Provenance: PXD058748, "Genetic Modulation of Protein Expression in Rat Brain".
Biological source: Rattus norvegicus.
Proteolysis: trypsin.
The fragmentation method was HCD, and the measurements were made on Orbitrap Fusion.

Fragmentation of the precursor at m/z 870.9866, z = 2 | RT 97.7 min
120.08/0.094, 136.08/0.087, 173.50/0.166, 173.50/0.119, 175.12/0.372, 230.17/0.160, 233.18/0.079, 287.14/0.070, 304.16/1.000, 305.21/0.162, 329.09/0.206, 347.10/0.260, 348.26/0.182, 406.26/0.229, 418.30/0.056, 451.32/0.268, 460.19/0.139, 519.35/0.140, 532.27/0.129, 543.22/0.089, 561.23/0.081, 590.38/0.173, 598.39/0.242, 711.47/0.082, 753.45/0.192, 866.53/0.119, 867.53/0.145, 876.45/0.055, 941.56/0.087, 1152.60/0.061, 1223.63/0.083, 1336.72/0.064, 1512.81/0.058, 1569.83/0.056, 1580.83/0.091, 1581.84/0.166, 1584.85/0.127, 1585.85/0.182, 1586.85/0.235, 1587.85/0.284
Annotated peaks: 175.12 = y1, 304.16 = y2, 532.27 = y4, 406.26 = b1, 519.35 = b2, 590.38 = b3, 753.45 = b4, 866.53 = b5, 287.14 = y2-NH3, 136.08 = imm. Y, 305.21 = whole tag
Putative IDs:
  [+304.2071]-TLAYIITELDER - 99%
Modified residues: a TMTpro tag on the N-terminus | Matched intensity: 41% | Bond coverage: 8 of 11 | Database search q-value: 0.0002 | Source protein: V-type proton ATPase subunit D (Atp6v1d, A0A8I6A161) | Location: 183-194 | Organism: Rattus norvegicus